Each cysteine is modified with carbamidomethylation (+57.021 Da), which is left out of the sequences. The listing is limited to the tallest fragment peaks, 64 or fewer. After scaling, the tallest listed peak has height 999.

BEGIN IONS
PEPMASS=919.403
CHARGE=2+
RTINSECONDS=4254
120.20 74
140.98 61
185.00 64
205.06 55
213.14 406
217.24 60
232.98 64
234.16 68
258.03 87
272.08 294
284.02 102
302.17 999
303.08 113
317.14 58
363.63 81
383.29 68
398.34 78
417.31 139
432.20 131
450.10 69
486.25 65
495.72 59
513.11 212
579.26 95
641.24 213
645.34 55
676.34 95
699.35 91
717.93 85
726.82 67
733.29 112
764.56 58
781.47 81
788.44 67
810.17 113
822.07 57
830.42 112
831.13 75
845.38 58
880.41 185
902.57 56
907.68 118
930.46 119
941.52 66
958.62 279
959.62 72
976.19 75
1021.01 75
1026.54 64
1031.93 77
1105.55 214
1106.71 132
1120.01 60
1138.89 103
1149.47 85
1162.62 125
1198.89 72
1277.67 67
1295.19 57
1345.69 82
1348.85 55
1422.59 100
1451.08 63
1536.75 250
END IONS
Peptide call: RDPGSQFGLFGGSDDPDA
Reliability: 0.99
Could also be: nothing close
Modified residues: none
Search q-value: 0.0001
Protein: Holliday junction branch migration complex subunit RuvB (ruvB, A0A1S1P2T6)
Species: Methylorubrum extorquens
Residues the ladder does not order: R1-D2, P3-Q6, G12-D14, D17-A18
Peak identities:
120.20  immonium F
205.06  y_2
272.08  b_2
302.17  y_3
398.34  a_4
417.31  y_4
641.24  b_6
676.34  y_7
733.29  y_8
788.44  b_7
845.38  b_8
880.41  y_9
941.52  b_9-NH3
958.62  b_9
959.62  b_9 iso1
1105.55  b_10
1106.71  b_10 iso1
1162.62  b_11
1536.75  b_15

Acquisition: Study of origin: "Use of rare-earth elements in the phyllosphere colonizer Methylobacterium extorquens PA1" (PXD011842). The sample originates from Methylorubrum extorquens PA1. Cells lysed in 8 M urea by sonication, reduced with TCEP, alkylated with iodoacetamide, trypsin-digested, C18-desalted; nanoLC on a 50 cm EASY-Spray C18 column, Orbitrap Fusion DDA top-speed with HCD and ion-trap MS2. Experimental condition: strain: PA1; material: bacterial cells. The digest was prepared with trypsin. Spectra were acquired by HCD fragmentation; the instrument was Orbitrap Fusion. The fragment scans are low resolution (about ±0.5 m/z).